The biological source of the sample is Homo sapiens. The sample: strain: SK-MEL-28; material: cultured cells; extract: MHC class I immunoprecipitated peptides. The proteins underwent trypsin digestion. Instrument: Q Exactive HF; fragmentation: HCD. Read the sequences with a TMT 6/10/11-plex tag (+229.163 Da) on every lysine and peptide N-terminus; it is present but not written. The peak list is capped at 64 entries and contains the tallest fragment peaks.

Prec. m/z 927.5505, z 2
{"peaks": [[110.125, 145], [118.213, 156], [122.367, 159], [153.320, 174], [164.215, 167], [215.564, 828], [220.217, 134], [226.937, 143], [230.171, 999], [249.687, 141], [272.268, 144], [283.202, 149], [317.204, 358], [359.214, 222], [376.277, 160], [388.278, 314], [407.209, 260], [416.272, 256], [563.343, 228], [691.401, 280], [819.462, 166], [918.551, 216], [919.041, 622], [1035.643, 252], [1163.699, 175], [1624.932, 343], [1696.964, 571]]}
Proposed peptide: SVFQQGMKNK [high, 99%]
Mods: only the fixed ones
Intensity explained: 52%
Backbone bonds with an ion: 6 of 9
Measured neutral mass: 1853.086 Da
Termini: one end was not made by the enzyme
Order taken from the database: G6-N9
Explained peaks:
| m/z | ion |
|---|---|
| 230.171 | cleaved tag |
| 317.204 | b1 |
| 376.277 | y1 |
| 388.278 | a2 |
| 416.272 | b2 |
| 563.343 | b3 |
| 691.401 | b4 |
| 819.462 | b5 |
| 918.551 | parent-H2O(2+) |
| 919.041 | parent-NH3(2+) |
| 1035.643 | y5 |
| 1163.699 | y6 |